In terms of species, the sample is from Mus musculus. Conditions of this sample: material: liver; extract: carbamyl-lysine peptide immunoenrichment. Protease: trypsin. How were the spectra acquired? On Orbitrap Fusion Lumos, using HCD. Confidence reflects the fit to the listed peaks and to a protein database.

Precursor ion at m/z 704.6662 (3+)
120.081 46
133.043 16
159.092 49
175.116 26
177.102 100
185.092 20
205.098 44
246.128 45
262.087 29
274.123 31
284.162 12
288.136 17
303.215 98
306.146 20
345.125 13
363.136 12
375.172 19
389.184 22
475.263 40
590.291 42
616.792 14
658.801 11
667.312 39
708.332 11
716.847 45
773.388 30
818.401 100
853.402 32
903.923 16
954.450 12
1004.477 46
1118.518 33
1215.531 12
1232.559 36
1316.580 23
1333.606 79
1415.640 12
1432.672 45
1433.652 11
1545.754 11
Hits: {"GFTTC[Carbamidomethyl]IVTNNWLDDGDKR": 0.99}
Modified residues: carbamidomethylation on C5
Monoisotopic mass: 2110.9742 Da
Bonds covered: 14 of 17
Source protein: Bifunctional epoxide hydrolase 2 (Ephx2, P34914)
Location: 116-133
Protein's organism: Mus musculus
Precursor neutral mass: 2110.977 Da
Peak annotations: 818.401 y7, 177.102 a2, 303.215 y2, 1333.606 y11, 159.092 imm W, 1004.477 y8, 120.081 imm F, 716.847 y12^2, 1432.672 y12, 246.128 int C[Carbamidomethyl]I-CO, 205.098 b2, 590.291 y5, 475.263 y4, 667.312 y11^2, 1232.559 y10, 1118.518 y9, 853.402 y14^2, 274.123 int C[Carbamidomethyl]I, 773.388 y13^2, 262.087 int TC[Carbamidomethyl], 175.116 y1, 1316.580 y11-NH3, 389.184 b4-H2O, 306.146 b3, 375.172 int TC[Carbamidomethyl]I, 288.136 b3-H2O, 133.043 imm C(cam), 903.923 y15^2, 616.792 y10^2, 345.125 int TTC[Carbamidomethyl]-H2O, 1415.640 y12-NH3, 954.450 y16^2, 1215.531 y10-NH3, 363.136 int TTC[Carbamidomethyl], 658.801 y11-NH3^2, 708.332 y12-NH3^2, 1545.754 y13